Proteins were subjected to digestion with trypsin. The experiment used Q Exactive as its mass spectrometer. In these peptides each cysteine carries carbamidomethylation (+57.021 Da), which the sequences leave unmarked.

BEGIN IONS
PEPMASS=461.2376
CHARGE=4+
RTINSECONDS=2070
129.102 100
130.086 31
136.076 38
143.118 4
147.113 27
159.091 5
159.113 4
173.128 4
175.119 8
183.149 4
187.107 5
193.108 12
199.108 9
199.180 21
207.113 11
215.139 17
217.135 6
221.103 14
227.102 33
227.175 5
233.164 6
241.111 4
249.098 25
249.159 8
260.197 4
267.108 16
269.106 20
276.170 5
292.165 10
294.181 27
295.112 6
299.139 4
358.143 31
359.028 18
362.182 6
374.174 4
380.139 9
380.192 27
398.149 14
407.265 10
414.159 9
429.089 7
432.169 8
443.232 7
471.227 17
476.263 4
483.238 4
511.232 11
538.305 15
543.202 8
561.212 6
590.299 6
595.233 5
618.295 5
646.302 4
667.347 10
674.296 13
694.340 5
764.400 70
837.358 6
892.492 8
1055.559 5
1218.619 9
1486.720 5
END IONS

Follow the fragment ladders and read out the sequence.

The 4+ precursor ion, m/z 461.2376, has neutral mass 1840.921 Da.

y ladder (C-terminus first), start = water + proton (19.018):
y1 147.113: +128.095 = K
y2 294.181: +147.068 = F
y3 407.265: +113.084 = L/I
y4 538.305: +131.040 = M
y5 667.347: +129.042 = E
y6 764.400: +97.053 = P
y7 892.492: +128.092 = K
y8 1055.559: +163.067 = Y
y9 1218.619: +163.060 = Y
y11 1486.720: +268.101 = perhaps H + M (order unknown)
What is left from the last y ion to MH+: 355.21 = unidentified residues

What the steps support is [gap 355.21][gap 268.101]YYKPEMLFK; they leave the rest open. Mass does not tell L from I, so L stands for either.

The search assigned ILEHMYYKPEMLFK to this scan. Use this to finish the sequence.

ILE weighs 355.211, for the gap of 355.21.
HM weighs 268.099, for the gap of 268.101.
The whole peptide comes to 1840.926 Da, against 1840.921 measured.

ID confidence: high, 99%
Annotated peaks: 129.102 [y1-H2O] | 130.086 [y1-NH3] | 136.076 [immonium Y] | 147.113 [y1] | 199.180 [a2] | 227.175 [b2] | 276.170 [y2-H2O] | 294.181 [y2] | 358.143 [int PEM] | 362.182 [int LEH-H2O] | 374.174 [int EML] | 380.139 [int EHM-H2O] | 380.192 [int LEH] | 398.149 [int EHM] | 407.265 [y3] | 432.169 [int HMY] | 471.227 [int PEML] | 511.232 [int LEHM] | 538.305 [y4] | 561.212 [int EHMY] | 595.233 [int HMYY] | 618.295 [int PEMLF] | 667.347 [y5] | 764.400 [y6] | 892.492 [y7] | 1055.559 [y8] | 1218.619 [y9] | 1486.720 [y11]